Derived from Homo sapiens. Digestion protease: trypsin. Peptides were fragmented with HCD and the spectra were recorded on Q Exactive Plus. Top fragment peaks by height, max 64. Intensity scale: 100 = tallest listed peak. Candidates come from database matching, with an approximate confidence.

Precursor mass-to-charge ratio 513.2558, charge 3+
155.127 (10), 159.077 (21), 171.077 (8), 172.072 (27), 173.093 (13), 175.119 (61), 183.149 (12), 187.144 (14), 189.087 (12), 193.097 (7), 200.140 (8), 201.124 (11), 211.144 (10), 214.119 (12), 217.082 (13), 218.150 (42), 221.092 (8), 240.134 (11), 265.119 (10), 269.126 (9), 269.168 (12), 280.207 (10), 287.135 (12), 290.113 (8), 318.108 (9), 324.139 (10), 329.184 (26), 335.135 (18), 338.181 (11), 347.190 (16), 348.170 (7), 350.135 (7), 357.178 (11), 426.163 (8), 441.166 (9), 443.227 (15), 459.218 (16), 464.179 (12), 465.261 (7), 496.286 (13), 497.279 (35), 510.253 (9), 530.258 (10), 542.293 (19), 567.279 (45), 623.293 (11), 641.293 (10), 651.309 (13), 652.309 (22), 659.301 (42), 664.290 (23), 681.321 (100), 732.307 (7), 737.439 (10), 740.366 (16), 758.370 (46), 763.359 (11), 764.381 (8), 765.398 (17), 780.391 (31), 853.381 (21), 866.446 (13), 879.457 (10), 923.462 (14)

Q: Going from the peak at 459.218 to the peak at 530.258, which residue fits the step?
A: The peaks are 71.040 apart, matching alanine (A) with residue mass 71.037.

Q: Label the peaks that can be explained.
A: 218.150 is y2 | 347.190 is y3 | 510.253 is y4 | 567.279 is y5 | 681.321 is y6 | 780.391 is y7 | 879.457 is y8 | 217.082 is b2 | 459.218 is b3 | 530.258 is b4 | 659.301 is b5 | 758.370 is b6 | 200.140 is y2-H2O | 201.124 is y2-NH3 | 329.184 is y3-H2O | 664.290 is y6-NH3 | 763.359 is y7-NH3 | 641.293 is b5-H2O | 189.087 is a2 | 172.072 is int. NG | 193.097 is int. GY-CO | 214.119 is int. VN | 221.092 is int. GY | 335.135 is int. NGY | 350.135 is int. GYE | 443.227 is int. K(+114.04)AE | 464.179 is int. NGYE | 542.293 is int. K(+114.04)AEV

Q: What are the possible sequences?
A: TDK(+114.04)AEVVNGYEAK - very high

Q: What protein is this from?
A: Ankyrin repeat domain-containing protein 13A (ANKRD13A, Q8IZ07), residues 255 to 267.

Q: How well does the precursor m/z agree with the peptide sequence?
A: Calc. m/z 513.2546, error +2.3 ppm.